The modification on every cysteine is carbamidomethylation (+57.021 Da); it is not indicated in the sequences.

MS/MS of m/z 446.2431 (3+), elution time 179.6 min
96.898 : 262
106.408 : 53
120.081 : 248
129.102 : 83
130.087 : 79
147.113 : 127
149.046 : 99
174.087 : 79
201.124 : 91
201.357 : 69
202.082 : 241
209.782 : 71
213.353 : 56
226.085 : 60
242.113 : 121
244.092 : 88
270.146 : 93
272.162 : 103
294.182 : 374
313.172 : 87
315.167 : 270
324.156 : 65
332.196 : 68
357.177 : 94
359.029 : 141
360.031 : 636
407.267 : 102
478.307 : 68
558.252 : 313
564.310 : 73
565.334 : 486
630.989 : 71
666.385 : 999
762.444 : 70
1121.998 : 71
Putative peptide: NSIQDITSALFK
P(correct): 99%
PTMs: none | Error: +3.0 ppm | Share of listed intensity explained: 66% | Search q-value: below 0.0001 | Neutral mass: 1335.707 Da | Order taken from the database: N1-S2, Q4-D5
Annotated peaks: 120.08 imm. F; 129.10 y1-H2O+; 130.09 y1-NH3+; 147.11 y1+; 174.09 a2+; 201.12 int SI; 202.08 b2+; 244.09 int QD; 272.16 int SAL; 294.18 y2+; 315.17 b3+; 332.20 int ALF; 357.18 int IQD; 407.27 y3+; 478.31 y4+; 558.25 b5+; 565.33 y5+; 666.39 y6+; 762.44 y7-NH3+

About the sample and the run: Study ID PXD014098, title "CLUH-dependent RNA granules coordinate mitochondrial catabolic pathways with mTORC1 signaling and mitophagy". Species sampled: Mus musculus. Sample details: material: primary hepatocytes; genotype: liver-specific Cluh knockout. The protease here was trypsin. The peptide ions were fragmented by HCD; the mass spectrometer was Q Exactive.